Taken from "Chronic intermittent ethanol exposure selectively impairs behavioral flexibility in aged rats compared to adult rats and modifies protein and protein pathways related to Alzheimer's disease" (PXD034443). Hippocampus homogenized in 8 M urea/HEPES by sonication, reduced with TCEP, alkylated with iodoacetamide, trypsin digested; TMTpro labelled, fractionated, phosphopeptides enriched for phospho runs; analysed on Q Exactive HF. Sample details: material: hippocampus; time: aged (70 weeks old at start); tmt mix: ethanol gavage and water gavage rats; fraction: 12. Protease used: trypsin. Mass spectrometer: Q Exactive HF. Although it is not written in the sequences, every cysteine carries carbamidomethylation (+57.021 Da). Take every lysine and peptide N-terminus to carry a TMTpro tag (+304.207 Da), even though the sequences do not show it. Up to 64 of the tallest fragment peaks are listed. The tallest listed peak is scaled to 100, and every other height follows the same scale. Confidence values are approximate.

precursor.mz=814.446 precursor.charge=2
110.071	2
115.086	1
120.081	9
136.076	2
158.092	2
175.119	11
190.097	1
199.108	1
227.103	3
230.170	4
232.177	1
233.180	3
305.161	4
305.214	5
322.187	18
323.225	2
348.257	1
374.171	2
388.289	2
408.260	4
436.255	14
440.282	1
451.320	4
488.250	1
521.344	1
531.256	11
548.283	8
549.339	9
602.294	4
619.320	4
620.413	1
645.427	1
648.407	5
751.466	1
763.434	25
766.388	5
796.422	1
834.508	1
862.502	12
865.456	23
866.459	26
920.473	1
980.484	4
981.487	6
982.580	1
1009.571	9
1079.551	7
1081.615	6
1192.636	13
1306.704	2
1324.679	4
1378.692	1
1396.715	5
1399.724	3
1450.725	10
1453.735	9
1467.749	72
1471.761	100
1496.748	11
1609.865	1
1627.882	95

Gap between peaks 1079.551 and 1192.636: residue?
The distance between the peaks is 113.085, which fits the residue mass of leucine or isoleucine (L/I), 113.084.

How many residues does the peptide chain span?
11 residues.

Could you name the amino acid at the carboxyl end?
R (arginine).

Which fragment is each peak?
120.081 = immonium F; 158.092 = y1-NH3; 175.119 = y1; 305.161 = y2-NH3; 305.214 = cleaved tag; 322.187 = y2; 374.171 = internal PEF; 408.260 = a1; 436.255 = b1; 521.344 = a2; 531.256 = y4-NH3; 548.283 = y4; 549.339 = b2; 602.294 = y5-NH3; 619.320 = y5; 620.413 = a3; 648.407 = b3; 763.434 = b4; 766.388 = y6; 834.508 = a5; 862.502 = b5; 865.456 = y7; 980.484 = y8; 1009.571 = b6; 1079.551 = y9; 1192.636 = y10; 1306.704 = b9; 1627.882 = p

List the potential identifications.
MLVDVFAPEFR, probability 99%

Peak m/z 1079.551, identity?
m/z 1079.551 is identified as y9, representing the last 9 residues (VDVFAPEFR), charge 1+.

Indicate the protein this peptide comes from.
WASH complex subunit 4 (Washc4, A0ABK0LHS6), residues 993 to 1003.

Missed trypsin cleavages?
Missed cleavages: none.